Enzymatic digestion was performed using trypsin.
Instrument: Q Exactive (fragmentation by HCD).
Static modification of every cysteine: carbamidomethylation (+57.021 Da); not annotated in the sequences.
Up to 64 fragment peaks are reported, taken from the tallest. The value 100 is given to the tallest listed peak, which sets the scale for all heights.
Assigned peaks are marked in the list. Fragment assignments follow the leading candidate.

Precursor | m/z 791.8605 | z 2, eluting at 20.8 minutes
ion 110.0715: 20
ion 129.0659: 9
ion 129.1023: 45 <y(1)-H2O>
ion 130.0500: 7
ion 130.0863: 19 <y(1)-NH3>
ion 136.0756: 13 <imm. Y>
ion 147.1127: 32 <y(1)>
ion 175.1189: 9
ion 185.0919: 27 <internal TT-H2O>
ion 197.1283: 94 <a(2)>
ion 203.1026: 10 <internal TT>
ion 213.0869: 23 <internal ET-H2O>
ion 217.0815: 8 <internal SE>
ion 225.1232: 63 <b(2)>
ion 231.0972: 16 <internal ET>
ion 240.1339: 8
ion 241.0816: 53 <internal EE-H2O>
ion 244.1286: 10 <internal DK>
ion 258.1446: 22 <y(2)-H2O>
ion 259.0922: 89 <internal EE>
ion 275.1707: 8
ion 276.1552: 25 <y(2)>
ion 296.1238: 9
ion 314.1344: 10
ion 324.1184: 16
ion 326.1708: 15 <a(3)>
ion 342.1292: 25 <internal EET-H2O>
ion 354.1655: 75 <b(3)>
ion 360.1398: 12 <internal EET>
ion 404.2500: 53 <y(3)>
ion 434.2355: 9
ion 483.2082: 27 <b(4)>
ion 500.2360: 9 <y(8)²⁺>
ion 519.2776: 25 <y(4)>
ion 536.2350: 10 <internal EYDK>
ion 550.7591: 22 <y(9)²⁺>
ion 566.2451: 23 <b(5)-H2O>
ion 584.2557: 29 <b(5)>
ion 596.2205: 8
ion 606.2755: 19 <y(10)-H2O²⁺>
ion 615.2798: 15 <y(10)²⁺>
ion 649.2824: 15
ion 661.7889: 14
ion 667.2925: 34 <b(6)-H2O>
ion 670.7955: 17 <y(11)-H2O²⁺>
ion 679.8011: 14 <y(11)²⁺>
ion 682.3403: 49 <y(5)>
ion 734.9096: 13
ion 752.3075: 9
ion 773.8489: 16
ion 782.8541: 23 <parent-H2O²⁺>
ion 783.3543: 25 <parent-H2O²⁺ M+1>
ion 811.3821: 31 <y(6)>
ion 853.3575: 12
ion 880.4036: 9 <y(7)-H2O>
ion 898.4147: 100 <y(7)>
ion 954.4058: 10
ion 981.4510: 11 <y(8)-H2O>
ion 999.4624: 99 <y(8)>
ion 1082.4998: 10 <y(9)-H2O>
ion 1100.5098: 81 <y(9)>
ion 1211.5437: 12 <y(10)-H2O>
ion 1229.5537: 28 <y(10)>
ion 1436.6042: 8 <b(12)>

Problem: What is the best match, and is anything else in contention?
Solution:
1. [-17.0265]-QIEETTSEYDKEK	99%

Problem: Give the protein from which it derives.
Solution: Chaperonin GroEL (groL, L7VM58, Thermoclostridium stercorarium), residues 350 to 362.